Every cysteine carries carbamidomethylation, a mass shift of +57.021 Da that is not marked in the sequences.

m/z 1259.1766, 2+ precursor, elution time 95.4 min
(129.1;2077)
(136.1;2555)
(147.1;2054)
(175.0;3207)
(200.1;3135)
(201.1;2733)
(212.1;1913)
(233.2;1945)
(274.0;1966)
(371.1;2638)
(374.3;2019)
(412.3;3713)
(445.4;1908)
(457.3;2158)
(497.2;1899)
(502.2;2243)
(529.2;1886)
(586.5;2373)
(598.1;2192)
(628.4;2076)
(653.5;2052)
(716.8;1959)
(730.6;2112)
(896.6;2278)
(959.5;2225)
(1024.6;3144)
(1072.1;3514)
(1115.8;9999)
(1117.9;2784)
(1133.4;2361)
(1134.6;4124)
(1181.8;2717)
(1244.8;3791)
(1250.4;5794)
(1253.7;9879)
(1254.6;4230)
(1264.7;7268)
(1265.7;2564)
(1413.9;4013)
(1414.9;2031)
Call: ASESPRPVLVIDYGAQYAQLIAR [fairly high]
Modifications: none
Error: -0.0 ppm
Source protein: GMP synthase [glutamine-hydrolyzing] (guaA, A0QSV0)
Protein's organism: Mycolicibacterium smegmatis
Neutral mass: 2516.339 Da
Annotated peaks: y1 175.0 | y11 1253.7 | y19++ 1072.1 | y20++ 1115.8 | b6 628.4 | b12 1264.7 | b18++ 959.5 | y6-H2O 653.5 | precursor-H2O++ 1250.4 | imm Y 136.1 | y11 iso1 1254.6 | b12 iso1 1265.7

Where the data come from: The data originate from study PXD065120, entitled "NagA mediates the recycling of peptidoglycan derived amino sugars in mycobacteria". Taxon: Mycolicibacterium smegmatis. Sample details: material: whole cells; medium: Middlebrook 7H9; time: mid-exponential phase (OD600 0.8); genotype: wild type. The protease here was trypsin. MS/MS acquired on Orbitrap Fusion. Fragment m/z values are accurate only to about 0.5.